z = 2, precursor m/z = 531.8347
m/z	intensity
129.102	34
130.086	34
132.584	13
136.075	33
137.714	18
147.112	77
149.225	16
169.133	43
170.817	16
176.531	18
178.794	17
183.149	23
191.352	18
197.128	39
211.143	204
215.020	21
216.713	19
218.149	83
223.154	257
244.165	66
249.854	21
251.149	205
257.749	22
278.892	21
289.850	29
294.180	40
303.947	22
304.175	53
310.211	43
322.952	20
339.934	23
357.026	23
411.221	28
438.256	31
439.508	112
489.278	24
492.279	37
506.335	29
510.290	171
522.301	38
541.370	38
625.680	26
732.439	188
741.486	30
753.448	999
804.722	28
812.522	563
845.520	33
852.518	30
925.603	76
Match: HLASLPLLAK (prob. 99%)
Modified residues: none
Chemical formula: C50H87N13O12
Calculated monoisotopic mass: 1061.6597 Da
Precursor mass error: -4.6 ppm
Bonds covered: 7 of 9
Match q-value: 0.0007
Precursor neutral mass: 1061.655 Da
Ions assigned:
y(1) 147.112
y(2) 218.149
y(5) 541.370
y(7) 741.486
y(8) 812.522
y(9) 925.603
b(2) 251.149
b(5) 522.301
b(7) 732.439
b(8) 845.520
y(1)-H2O 129.102
y(1)-NH3 130.086
b(3)-H2O 304.175
a(2) 223.154
int LP-CO 183.149
int LP 211.143

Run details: Species sampled: Arabidopsis thaliana. Experimental condition: strain: Col-0; extract: anti-YFP co-immunoprecipitate. The digest was prepared with trypsin. The instrument used was Q Exactive. The software merged each recognised isotope cluster into one peak at charge 1.